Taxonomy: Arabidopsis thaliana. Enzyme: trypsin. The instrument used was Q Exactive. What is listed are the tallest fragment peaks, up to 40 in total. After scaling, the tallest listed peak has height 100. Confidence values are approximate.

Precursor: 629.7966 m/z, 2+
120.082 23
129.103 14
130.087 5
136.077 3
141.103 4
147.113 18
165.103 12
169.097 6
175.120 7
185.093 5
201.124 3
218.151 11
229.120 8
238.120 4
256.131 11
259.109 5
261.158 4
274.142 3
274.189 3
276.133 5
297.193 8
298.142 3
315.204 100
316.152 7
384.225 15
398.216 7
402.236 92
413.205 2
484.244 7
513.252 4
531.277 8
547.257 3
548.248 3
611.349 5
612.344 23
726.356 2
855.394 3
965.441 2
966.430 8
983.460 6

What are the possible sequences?
FQQENVDHNK
P(correct): 99%

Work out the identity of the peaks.
- immonium F, 120.08
- y1, 147.11
- y1-H2O, 129.10
- y8-NH3, 966.43
- y3, 398.22
- y8, 983.46
- b2, 276.13
- y1-NH3, 130.09
- b2-NH3, 259.11
- y2, 261.16
- y7, 855.39
- y5-NH3++, 298.14
- y9-H2O++, 547.26
- y6, 726.36
- y8-H2O, 965.44

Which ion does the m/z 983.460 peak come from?
The ion observed at m/z 983.460 is y8. It represents the last 8 residues (QENVDHNK), charge 1+.

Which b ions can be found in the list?
b2.